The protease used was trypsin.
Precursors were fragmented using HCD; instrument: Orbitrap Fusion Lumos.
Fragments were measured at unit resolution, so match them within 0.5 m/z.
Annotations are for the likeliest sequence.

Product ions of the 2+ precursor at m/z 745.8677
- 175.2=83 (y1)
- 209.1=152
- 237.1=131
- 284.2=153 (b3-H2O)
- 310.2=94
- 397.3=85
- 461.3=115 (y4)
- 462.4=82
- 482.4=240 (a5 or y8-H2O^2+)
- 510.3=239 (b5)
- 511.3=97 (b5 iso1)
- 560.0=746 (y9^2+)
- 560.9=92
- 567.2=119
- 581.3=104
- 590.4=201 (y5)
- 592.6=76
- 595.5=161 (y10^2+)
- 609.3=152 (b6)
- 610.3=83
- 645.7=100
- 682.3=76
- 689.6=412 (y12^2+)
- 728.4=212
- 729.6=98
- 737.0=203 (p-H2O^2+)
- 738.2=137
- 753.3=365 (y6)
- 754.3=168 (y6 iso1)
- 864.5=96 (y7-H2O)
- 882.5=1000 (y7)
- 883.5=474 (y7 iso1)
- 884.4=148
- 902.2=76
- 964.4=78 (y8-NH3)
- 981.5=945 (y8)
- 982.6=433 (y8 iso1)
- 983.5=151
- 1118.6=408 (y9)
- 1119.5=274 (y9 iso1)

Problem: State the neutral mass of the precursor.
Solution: 1489.721 Da, obtained as 2 × (m/z − 1.00728).

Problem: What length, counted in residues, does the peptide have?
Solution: 13 amino acid residues.

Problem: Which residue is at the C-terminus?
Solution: Arginine [R].

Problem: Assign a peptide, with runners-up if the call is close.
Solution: ISTAHVEYETANR
Certainty: almost certain
Could also be: none

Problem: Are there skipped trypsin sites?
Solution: No, none.

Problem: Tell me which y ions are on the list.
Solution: y1, y4, y5, y6, y7, y8, y9, y10 and y12.

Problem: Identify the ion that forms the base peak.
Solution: The peak at m/z 882.5 comes from y7, that is, the last 7 residues (EYETANR), charge 1+.